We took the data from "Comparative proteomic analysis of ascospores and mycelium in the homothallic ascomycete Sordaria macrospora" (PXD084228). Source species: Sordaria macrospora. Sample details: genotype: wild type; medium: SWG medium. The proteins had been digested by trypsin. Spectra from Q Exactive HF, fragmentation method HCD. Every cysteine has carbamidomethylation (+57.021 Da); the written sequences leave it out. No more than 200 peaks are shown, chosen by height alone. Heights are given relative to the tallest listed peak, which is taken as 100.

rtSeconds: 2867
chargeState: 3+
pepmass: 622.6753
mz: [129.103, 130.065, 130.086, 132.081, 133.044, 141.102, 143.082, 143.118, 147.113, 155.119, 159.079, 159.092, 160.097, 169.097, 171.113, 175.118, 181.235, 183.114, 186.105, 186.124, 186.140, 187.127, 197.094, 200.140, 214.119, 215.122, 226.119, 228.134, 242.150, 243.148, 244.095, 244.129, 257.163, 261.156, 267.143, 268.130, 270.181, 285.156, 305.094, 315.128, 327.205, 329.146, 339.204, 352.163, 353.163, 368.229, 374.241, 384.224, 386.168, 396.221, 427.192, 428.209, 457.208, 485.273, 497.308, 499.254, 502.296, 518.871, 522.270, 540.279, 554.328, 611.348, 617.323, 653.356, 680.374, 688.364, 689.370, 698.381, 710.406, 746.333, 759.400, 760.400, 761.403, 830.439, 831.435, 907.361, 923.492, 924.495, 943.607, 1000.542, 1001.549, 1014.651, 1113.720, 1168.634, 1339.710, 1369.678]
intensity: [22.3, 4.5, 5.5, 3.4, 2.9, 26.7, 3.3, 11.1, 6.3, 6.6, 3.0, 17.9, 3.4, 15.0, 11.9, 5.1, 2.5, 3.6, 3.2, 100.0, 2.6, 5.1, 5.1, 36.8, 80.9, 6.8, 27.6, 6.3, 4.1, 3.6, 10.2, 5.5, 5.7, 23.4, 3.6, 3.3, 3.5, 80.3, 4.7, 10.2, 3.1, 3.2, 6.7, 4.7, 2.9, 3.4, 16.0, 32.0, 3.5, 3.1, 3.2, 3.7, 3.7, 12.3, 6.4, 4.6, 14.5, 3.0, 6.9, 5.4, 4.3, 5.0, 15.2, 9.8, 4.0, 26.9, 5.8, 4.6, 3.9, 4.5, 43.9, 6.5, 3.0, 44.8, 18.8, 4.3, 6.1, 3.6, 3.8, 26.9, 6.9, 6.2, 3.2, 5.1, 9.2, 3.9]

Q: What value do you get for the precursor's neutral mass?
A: 1865.004 Da, calculated as (m/z − 1.00728) × 3.

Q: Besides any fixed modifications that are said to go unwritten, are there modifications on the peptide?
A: None to report.

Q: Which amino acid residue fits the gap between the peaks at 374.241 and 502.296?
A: Gap 128.055: glutamine (Q), residue mass 128.059.

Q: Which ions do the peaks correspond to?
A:
| m/z | ion |
|---|---|
| 147.11 | y1 +K |
| 261.16 | y2 +N |
| 374.24 | y3 +L |
| 502.30 | y4 +Q |
| 617.32 | y5 +D |
| 688.36 | y6 +A |
| 759.40 | y7 +A |
| 830.44 | y8 +A |
| 1000.54 | y10 +GL |
| 1168.63 | y12 +PA |
| 214.12 | b2 +NV |
| 285.16 | b3 +A |
| 384.22 | b4 +V |
| 497.31 | b5 +I |
| 554.33 | b6 +G |
| 698.38 | b8 +SG |
| 923.49 | b11 +PAG |
| 129.10 | y1-H2O |
| 130.09 | y1-NH3 |
| 244.13 | y2-NH3 |
| 485.27 | y4-NH3 |
| 197.09 | b2-NH3 |
| 267.14 | b3-H2O |
| 268.13 | b3-NH3 |
| 680.37 | b8-H2O |
| 186.12 | a2 |
| 257.16 | a3 |
| 141.10 | int(PA-CO) |
| 143.08 | int(AA) |
| 143.12 | int(VA-CO) |
| 169.10 | int(PA) |
| 171.11 | int(VA) |
| 200.14 | int(LN-CO) |
| 226.12 | int(GPA) |
| 228.13 | int(LN) |
| 242.15 | int(QL) |
| 244.10 | int(DQ) |
| 270.18 | int(VAV) |
| 315.13 | int(ADQ) |
| 327.21 | int(LAAA) |
| 329.15 | int(AAAD) |
| 339.20 | int(PAGL) |
| 386.17 | int(AADQ) |
| 187.13 | a2 iso1 |
| 215.12 | b2 iso1 |
| 689.37 | y6 iso1 |
| 760.40 | y7 iso1 |
| 761.40 | y7 iso2 |
| 831.44 | y8 iso1 |
| 924.50 | b11 iso1 |
| 1001.55 | y10 iso1 |

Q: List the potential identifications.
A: {"NVAVIGSGPAGLAAADQLNK": "confident, 99%"}

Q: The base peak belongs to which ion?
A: Peak m/z 186.124 -> a2: the first 2 residues (NV), charge 1+, minus CO.

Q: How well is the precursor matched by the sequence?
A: Theoretical m/z = 622.6742, thus error = +1.8 ppm.

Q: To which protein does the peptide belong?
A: Glutamate synthase [NADH] (SMACR_02431, A0A8S8ZNE8), residues 1757 to 1776.

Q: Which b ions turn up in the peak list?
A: b2, b3, b4, b5, b6, b8 and b11.